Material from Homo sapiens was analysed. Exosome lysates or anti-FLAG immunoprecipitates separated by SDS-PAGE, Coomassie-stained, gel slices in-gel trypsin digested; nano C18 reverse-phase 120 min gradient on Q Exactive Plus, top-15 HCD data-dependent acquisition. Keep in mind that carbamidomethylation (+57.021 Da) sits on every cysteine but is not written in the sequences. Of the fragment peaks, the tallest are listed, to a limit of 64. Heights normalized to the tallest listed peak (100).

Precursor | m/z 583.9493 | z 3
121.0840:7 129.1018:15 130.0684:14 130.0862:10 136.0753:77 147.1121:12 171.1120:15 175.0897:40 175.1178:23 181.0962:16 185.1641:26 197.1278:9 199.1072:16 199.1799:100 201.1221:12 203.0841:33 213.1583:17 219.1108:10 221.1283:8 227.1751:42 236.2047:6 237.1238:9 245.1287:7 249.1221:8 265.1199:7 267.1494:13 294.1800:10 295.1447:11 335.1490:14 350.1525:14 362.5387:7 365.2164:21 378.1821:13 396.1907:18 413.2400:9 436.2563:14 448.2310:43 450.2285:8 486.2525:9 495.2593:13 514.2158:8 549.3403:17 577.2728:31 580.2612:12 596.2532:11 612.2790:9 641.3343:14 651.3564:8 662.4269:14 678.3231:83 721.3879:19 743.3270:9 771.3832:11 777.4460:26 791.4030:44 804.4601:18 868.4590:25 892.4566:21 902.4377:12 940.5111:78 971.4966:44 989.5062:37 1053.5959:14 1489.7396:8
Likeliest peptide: MAFFTYPTLTEICR
Probability: 99%
Close rivals: none
Chemical formula: C80H120N18O22S2
Monoisotopic mass: 1748.8266 Da
Error: -0.3 ppm
Cleavages seen: 10 of 13
From protein: Importin-11 (IPO11, Q9UI26)
Organism: Homo sapiens
Measured neutral mass: 1748.826 Da
Residues the ladder does not order: M1-A2, F4-Y6
Matched peaks:
mz,ion
175.1178,y1
335.1490,y2
448.2310,y3
577.2728,y4
678.3231,y5
791.4030,y6
892.4566,y7
989.5062,y8
495.2593,y8++
203.0841,b2
350.1525,b3
971.4966,y8-H2O
486.2525,y8-H2O++
580.2612,b5-H2O
743.3270,b6-H2O
175.0897,a2
171.1120,int. PT-CO
181.0962,int. PT-H2O
199.1072,int. PT
219.1108,int. AF
221.1283,int. FT-CO
237.1238,int. TY-CO
249.1221,int. FT
265.1199,int. TY
267.1494,int. FF-CO
295.1447,int. FF
378.1821,int. FFT-H2O
396.1907,int. FFT
413.2400,int. PTLT
136.0753,imm Y